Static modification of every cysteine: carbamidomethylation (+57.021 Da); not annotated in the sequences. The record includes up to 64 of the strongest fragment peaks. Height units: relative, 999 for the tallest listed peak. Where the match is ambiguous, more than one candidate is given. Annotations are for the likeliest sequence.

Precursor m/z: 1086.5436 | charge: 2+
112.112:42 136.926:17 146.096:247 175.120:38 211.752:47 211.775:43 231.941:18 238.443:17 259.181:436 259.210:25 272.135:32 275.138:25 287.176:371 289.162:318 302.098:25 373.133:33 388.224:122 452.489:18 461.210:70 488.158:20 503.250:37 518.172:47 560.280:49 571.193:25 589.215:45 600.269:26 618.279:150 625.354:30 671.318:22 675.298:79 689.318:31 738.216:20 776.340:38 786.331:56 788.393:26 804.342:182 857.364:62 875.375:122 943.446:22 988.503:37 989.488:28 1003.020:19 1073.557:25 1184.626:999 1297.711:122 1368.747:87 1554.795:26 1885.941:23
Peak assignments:
y1 +R 175.120
y2 +N 289.162
y4 +GD 461.210
y5 +V 560.280
y6 +E 689.318
y7 +V 788.393
y9 +TV 988.503
y11 +PV 1184.626
y12 +I 1297.711
y13 +A 1368.747
y15 +GE 1554.795
y18 +TDD 1885.941
y18^2 943.446
b2 +[Delta:H(2)C(2)]-IF 287.176
b3 +T 388.224
b4 +D 503.250
b5 +D 618.279
b6 +G 675.298
b7 +E 804.342
b8 +A 875.375
y2-NH3 272.135
y6-H2O 671.318
b5-H2O 600.269
b7-H2O 786.331
b8-H2O 857.364
a1 112.112
a2 259.181
int. DGE 302.098
int. DGEA 373.133
int. PVTVVE 625.354
Proposed peptide: [Delta:H(2)C(2)]-IFTDDGEAIPVTVVEVGDNR
Probability: 85%
Mods: an acetaldehyde adduct on the N-terminus
Matched intensity: 84%
Cleavages seen: 15 of 19
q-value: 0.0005
Source protein: Large ribosomal subunit protein uL3 (rplC, Q0K619)
Protein's organism: Cupriavidus necator
Stretches of unproven order: I1-F2, P10-V11, T12-V13, G17-D18

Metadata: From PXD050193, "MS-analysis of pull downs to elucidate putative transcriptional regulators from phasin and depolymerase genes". Taxonomy: Cupriavidus necator H16. Sample details: strain: Re2058/pCB113 (derived from H16); material: promoter pull-down eluate from crude protein extract; medium: mineral salts medium with canola oil and urea; treatment: promoter DNA pull-down. Enzyme used for proteolysis: trypsin. The experiment used Q Exactive HF as its mass spectrometer. Fragment m/z values are singly charged equivalents where a charge could be assigned, and as recorded otherwise.